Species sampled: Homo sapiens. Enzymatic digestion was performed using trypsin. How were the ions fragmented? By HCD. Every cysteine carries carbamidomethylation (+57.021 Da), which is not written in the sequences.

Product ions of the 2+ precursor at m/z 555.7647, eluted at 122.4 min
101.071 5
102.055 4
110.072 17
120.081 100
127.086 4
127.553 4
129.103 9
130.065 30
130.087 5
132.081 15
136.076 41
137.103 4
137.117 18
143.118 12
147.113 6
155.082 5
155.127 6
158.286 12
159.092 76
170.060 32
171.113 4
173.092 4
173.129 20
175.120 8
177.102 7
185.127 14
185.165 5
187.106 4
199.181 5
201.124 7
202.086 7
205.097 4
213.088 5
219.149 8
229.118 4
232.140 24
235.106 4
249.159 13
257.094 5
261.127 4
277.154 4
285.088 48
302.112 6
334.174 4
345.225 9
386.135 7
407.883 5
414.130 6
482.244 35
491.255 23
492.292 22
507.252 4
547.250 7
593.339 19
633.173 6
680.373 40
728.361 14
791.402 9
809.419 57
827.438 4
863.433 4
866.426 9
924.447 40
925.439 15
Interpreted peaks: 175.12: y1, 232.14: y2, 345.23: y3, 492.29: y4, 593.34: y5, 680.37: y6, 809.42: y7, 924.45: y8, 302.11: b2, 791.40: y7-H2O, 414.13: b3-NH3, 547.25: prec-NH3^2, 143.12: internal IG-CO, 171.11: internal IG, 120.08: imm F, 159.09: imm W
Peptide candidates:
  WDQ[Deamidated]STFIGR (70%)
  WDQ[Deamidated]STFLGR (25%)
Measured neutral mass: 1109.515 Da